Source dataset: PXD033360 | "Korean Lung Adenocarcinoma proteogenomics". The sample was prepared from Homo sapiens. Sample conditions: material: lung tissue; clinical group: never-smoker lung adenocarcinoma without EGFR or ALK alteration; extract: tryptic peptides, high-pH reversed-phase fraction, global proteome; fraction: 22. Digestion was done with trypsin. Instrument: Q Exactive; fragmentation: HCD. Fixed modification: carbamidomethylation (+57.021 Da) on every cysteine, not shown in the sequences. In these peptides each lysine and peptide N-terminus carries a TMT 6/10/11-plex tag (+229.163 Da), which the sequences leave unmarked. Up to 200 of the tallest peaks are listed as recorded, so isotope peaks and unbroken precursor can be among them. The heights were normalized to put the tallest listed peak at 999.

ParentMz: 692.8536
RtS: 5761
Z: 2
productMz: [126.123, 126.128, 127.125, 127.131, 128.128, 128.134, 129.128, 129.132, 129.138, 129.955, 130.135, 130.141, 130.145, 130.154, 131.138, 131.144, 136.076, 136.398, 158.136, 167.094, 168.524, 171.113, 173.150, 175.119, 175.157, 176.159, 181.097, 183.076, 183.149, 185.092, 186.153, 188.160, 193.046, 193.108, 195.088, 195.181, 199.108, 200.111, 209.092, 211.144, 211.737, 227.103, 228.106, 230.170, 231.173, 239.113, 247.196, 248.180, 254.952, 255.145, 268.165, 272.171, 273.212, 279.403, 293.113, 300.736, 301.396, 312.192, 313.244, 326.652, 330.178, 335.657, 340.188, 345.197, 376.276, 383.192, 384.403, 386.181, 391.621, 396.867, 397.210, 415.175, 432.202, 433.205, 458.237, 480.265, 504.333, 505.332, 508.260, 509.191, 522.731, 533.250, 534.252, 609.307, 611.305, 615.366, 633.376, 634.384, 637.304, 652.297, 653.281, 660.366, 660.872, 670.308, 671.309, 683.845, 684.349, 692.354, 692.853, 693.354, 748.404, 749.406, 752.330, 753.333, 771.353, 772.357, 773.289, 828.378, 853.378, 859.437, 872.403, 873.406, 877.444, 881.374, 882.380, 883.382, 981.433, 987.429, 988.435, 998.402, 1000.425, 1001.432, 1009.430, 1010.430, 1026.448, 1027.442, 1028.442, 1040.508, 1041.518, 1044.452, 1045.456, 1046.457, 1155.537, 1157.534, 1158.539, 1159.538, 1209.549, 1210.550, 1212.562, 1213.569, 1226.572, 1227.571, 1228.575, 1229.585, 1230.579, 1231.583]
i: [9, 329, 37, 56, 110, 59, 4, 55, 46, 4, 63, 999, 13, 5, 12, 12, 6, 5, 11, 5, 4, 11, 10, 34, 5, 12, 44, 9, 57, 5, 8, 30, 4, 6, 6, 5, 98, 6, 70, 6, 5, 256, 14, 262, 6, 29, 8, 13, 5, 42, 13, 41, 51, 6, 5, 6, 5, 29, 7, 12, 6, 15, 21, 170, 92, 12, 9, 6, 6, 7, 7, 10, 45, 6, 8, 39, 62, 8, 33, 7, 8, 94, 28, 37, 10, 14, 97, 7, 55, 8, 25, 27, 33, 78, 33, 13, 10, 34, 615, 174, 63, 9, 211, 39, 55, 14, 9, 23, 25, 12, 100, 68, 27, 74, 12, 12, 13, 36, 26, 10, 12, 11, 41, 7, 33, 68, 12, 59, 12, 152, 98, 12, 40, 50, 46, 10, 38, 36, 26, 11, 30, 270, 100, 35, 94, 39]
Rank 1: DYEDQ(+0.98)QK (99%)
PTMs: deamidation on Q5 | Formula: C54[13C]8H95N11[15N]2O22 | Precursor mass error: +0.2 ppm | Backbone bonds with an ion: 6 of 6 | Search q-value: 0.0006 | Source protein: Fibrinogen alpha chain (FGA, P02671) | Organism: Homo sapiens | Precursor neutral mass: 1383.693 Da
Assigned peaks:
reporter ion 126.123
reporter ion 126.128
reporter ion 127.125
reporter ion 127.131
reporter ion 128.128
reporter ion 128.134
reporter ion 129.128
reporter ion 129.132
reporter ion 129.138
reporter ion 130.135
reporter ion 130.141
reporter ion 130.145
reporter ion 131.138
reporter ion 131.144
imm Y 136.076
whole tag 230.170
whole tag M+1 231.173
b1 345.197
y1 376.276
a2 480.265
y2 504.333
y2 M+1 505.332
b2 508.260
a3 609.307
y3-H2O 615.366
y3 633.376
y3 M+1 634.384
b3 637.304
precursor-H2O 2+ 683.845
precursor-H2O 2+ M+1 684.349
precursor 2+ 692.853
precursor 2+ M+1 693.354
y4 748.404
y4 M+1 749.406
b4 752.330
b4 M+1 753.333
a5 853.378
y5-H2O 859.437
y5 877.444
b5 881.374
b5 M+1 882.380
b5 M+2 883.382
a6 981.433
b6 1009.430
b6 M+1 1010.430
y6 1040.508
y6 M+1 1041.518